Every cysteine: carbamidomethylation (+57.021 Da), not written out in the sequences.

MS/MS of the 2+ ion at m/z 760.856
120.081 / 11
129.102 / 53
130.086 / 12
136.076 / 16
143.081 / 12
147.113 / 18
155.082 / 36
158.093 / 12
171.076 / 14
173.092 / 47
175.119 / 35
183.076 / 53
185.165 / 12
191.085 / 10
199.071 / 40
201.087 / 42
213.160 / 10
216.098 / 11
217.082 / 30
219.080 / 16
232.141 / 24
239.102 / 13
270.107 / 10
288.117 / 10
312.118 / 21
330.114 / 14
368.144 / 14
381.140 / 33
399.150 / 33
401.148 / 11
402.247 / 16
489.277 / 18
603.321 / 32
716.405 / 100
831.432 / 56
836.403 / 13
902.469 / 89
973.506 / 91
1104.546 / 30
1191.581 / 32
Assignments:
143.08: internal AA
158.09: y1-NH3
173.09: a2
175.12: y1
183.08: b2-H2O
191.09: internal SM-CO
199.07: internal ES-H2O
201.09: b2
217.08: internal ES
219.08: internal SM
232.14: y2
270.11: internal AES-H2O
288.12: internal AES
312.12: b3-H2O
399.15: b4-H2O
402.25: y4
489.28: y5
603.32: y6
716.41: y7
831.43: y8
902.47: y9
973.51: y10
1104.55: y11
1191.58: y12
Putative peptide: EAESMAADLNSGIGR (99%)
PTMs: none
Formula: C60H101N19O25S
Theoretical neutral mass: 1519.6937 Da
Matched intensity: 75%
Bond coverage: 12 of 14
Source protein: ParB family protein (TDE_0606, Q73Q38)
Location: 219-233
Residues whose order the peaks leave open: E1-A2, G12-I13

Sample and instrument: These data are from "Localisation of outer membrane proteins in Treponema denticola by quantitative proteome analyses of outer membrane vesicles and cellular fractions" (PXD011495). organism=Treponema denticola ATCC 35405. Sample details: strain: ATCC 35405. Proteins were subjected to digestion with trypsin. Instrument | Q Exactive.